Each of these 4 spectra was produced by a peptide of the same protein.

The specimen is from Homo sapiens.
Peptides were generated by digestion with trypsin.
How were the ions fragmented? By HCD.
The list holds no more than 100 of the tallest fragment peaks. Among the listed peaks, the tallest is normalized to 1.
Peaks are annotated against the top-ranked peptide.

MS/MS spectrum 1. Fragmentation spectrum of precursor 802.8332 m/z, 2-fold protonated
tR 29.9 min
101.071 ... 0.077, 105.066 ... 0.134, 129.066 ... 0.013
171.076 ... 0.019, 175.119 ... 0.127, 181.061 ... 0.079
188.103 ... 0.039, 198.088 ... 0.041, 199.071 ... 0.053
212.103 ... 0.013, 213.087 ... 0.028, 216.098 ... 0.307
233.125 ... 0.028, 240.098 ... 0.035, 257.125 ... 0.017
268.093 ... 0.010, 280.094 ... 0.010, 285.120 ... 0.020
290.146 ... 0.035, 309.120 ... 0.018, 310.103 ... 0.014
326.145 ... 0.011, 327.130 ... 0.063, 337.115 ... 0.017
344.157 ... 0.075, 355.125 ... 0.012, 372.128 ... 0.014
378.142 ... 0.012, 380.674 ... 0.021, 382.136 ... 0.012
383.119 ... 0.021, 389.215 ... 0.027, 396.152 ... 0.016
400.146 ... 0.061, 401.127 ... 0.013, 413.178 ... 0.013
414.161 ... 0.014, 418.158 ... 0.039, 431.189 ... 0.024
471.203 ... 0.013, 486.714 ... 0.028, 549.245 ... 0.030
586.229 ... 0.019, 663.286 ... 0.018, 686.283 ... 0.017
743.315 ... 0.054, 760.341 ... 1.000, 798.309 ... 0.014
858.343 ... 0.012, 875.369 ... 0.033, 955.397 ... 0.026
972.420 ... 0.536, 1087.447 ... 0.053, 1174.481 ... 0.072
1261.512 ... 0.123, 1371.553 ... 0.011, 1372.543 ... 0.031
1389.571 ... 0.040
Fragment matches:
175.12 → y1 +R
290.15 → y2 +D
389.22 → y3 +V
549.25 → y4 +C(cam)
663.29 → y5 +N
760.34 → y6 +P
875.37 → y7 +D
972.42 → y8 +P
486.71 → y8++
1087.45 → y9 +D
1174.48 → y10 +S
1261.51 → y11 +S
1389.57 → y12 +Q
216.10 → b2 +SQ
344.16 → b3 +Q
431.19 → b4 +S
743.32 → y6-NH3
858.34 → y7-NH3
955.40 → y8-NH3
1371.55 → y12-H2O
1372.54 → y12-NH3
686.28 → y12-H2O++
198.09 → b2-H2O
199.07 → b2-NH3
326.15 → b3-H2O
327.13 → b3-NH3
413.18 → b4-H2O
414.16 → b4-NH3
188.10 → a2
212.10 → PN internal
213.09 → DP internal
257.13 → QQ internal
418.16 → QSSD internal
471.20 → PNC(cam)V internal
586.23 → PNC(cam)VD internal
101.07 → imm. Q
ID: SQQSSDPDPNC(cam)VDR
How sure: 99%

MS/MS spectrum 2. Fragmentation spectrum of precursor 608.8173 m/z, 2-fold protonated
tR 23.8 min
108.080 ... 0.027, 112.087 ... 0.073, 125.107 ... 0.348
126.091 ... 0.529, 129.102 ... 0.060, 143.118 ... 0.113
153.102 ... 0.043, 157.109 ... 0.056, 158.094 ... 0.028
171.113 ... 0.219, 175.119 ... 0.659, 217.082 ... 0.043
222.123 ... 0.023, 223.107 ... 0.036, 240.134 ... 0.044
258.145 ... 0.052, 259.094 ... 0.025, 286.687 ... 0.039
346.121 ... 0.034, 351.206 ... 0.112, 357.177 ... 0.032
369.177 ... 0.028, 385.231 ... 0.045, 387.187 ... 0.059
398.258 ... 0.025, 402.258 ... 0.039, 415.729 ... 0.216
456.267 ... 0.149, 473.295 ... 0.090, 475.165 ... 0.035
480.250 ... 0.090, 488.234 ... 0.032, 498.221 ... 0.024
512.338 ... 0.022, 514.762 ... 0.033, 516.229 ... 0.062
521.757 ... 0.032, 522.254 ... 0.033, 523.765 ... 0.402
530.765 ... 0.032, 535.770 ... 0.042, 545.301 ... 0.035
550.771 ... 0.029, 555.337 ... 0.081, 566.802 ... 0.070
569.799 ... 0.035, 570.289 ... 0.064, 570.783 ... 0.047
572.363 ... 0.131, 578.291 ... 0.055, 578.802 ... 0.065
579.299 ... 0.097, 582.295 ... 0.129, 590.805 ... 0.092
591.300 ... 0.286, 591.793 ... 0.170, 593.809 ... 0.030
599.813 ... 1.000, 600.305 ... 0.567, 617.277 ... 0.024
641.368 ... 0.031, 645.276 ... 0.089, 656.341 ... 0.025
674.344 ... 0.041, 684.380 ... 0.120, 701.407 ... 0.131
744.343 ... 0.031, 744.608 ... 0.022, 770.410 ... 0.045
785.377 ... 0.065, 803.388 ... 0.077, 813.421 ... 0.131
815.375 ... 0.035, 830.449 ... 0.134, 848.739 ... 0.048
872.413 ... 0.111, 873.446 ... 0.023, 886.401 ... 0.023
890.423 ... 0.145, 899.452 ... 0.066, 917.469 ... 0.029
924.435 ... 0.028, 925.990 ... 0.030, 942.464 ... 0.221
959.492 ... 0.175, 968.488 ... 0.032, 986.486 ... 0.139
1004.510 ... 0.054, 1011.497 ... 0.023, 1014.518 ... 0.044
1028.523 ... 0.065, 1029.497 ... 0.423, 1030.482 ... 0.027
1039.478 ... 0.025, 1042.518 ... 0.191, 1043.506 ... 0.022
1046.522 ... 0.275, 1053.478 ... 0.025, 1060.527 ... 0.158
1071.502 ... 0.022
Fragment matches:
175.12 → y1 +R
402.26 → y3 +AR
473.30 → y4 +A
572.36 → y5 +V
286.69 → y5++
701.41 → y6 +E
351.21 → y6++
830.45 → y7 +E
415.73 → y7++
959.49 → y8 +E
480.25 → y8++
1046.52 → y9 +S
523.77 → y9++
171.11 → b1 +(ac)-K
258.15 → b2 +S
387.19 → b3 +E
516.23 → b4 +E
645.28 → b5 +E
744.34 → b6 +V
815.38 → b7 +A
1042.52 → b9 +AR
521.76 → b9++
157.11 → y1-H2O
158.09 → y1-NH3
385.23 → y3-NH3
456.27 → y4-NH3
555.34 → y5-NH3
684.38 → y6-NH3
813.42 → y7-NH3
942.46 → y8-NH3
1029.50 → y9-NH3
514.76 → y9-H2O++
240.13 → b2-H2O
369.18 → b3-H2O
498.22 → b4-H2O
143.12 → a1
488.23 → a4
617.28 → a5
1014.52 → a9
599.81 → prec-H2O++
600.31 → prec-NH3++
217.08 → SE internal
259.09 → EE internal
475.17 → SEEE internal
112.09 → imm. R-NH3
522.25 → b9++ iso1
ID: (ac)-KSEEEVAARR
How sure: 99%

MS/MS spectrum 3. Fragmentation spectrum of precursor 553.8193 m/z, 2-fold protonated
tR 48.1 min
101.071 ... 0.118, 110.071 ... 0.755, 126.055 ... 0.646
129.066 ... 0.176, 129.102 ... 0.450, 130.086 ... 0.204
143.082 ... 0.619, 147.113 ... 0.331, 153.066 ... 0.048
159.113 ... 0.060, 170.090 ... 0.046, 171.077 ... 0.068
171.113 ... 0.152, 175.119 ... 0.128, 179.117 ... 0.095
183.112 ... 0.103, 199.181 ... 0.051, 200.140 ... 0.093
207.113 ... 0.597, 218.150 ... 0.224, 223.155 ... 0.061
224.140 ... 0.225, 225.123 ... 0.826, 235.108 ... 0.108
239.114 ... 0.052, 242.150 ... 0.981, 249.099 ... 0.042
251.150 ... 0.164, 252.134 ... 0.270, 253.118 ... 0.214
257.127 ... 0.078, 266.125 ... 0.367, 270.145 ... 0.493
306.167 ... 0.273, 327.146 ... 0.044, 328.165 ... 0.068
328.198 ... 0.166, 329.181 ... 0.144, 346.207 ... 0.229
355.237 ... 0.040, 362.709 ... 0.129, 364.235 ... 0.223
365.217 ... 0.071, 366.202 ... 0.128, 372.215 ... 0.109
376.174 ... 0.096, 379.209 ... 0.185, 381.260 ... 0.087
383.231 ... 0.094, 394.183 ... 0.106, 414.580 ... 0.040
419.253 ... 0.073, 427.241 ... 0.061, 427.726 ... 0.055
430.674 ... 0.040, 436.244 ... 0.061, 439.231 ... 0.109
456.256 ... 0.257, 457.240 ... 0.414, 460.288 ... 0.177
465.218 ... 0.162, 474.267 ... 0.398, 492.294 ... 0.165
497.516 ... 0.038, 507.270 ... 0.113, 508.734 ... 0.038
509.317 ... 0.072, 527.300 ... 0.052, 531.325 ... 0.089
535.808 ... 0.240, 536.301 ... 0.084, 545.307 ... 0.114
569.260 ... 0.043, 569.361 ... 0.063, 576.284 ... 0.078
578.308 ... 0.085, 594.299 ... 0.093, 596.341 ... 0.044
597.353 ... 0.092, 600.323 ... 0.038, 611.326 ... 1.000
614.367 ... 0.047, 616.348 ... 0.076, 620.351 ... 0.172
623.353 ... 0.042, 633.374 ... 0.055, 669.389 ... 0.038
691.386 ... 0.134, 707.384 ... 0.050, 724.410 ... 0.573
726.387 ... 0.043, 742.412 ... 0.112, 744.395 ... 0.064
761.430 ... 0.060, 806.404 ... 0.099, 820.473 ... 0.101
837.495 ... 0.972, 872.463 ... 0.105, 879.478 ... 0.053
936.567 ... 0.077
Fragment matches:
147.11 → y1 +K
218.15 → y2 +A
346.21 → y3 +Q
474.27 → y4 +Q
611.33 → y5 +H
306.17 → y5++
724.41 → y6 +L
362.71 → y6++
837.50 → y7 +L
419.25 → y7++
936.57 → y8 +V
171.08 → b1 +(ac)-Q
270.15 → b2 +V
383.23 → b3 +L
633.37 → b5 +LH
761.43 → b6 +Q
129.10 → y1-H2O
130.09 → y1-NH3
200.14 → y2-H2O
328.20 → y3-H2O
329.18 → y3-NH3
456.26 → y4-H2O
457.24 → y4-NH3
594.30 → y5-NH3
707.38 → y6-NH3
820.47 → y7-NH3
252.13 → b2-H2O
253.12 → b2-NH3
365.22 → b3-H2O
366.20 → b3-NH3
616.35 → b5-NH3
372.22 → b6-H2O++
872.46 → b7-NH3
436.24 → b7-H2O++
143.08 → a1
242.15 → a2
355.24 → a3
545.31 → prec-NH3++
223.16 → LH-CO internal
251.15 → LH internal
257.13 → QQ internal
266.13 → HQ internal
364.24 → LLH internal
379.21 → LHQ internal
394.18 → HQQ internal
465.22 → HQQA internal
492.29 → LLHQ internal
507.27 → LHQQ internal
101.07 → imm. Q
110.07 → imm. H
ID: (ac)-QVLLHQQAK
How sure: 99%

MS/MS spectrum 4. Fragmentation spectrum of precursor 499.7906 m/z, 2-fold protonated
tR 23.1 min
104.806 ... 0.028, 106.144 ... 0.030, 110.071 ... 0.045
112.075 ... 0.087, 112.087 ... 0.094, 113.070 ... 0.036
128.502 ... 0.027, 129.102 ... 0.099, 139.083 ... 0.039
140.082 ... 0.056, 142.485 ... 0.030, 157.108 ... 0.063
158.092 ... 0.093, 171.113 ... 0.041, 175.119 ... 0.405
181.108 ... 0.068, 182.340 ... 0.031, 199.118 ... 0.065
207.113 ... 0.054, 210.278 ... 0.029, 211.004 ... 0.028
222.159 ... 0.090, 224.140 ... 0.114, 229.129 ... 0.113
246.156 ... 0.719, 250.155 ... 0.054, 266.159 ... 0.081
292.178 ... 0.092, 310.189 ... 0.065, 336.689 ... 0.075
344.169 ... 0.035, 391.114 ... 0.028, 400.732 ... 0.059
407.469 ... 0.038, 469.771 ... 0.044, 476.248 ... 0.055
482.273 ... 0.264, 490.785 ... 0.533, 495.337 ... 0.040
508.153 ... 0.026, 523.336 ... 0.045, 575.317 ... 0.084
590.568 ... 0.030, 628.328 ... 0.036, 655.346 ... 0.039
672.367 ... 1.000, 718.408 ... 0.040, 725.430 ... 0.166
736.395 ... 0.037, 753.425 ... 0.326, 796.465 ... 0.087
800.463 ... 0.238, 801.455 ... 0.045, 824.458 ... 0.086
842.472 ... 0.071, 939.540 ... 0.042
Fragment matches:
175.12 → y1 +R
246.16 → y2 +A
476.25 → y4 +TE
575.32 → y5 +V
672.37 → y6 +P
336.69 → y6++
800.46 → y7 +K
400.73 → y7++
199.12 → b1 +(ac)-R
523.34 → b4 +KPV
753.43 → b6 +TE
824.46 → b7 +A
157.11 → y1-H2O
158.09 → y1-NH3
229.13 → y2-NH3
655.35 → y6-NH3
310.19 → b2-NH3
736.40 → b6-NH3
495.34 → a4
725.43 → a6
796.47 → a7
490.79 → prec-H2O++
112.09 → imm. R-NH3
ID: (ac)-RKPVTEAR
How sure: 99%

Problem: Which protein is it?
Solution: Lactotransferrin (LTF, P02788).

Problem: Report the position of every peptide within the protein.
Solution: KSEEEVAARR (352-361), SQQSSDPDPNCVDR (436-449), RKPVTEAR (599-606), QVLLHQQAK (630-638).

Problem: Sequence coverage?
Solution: 6%, that is 41 of 710 residues.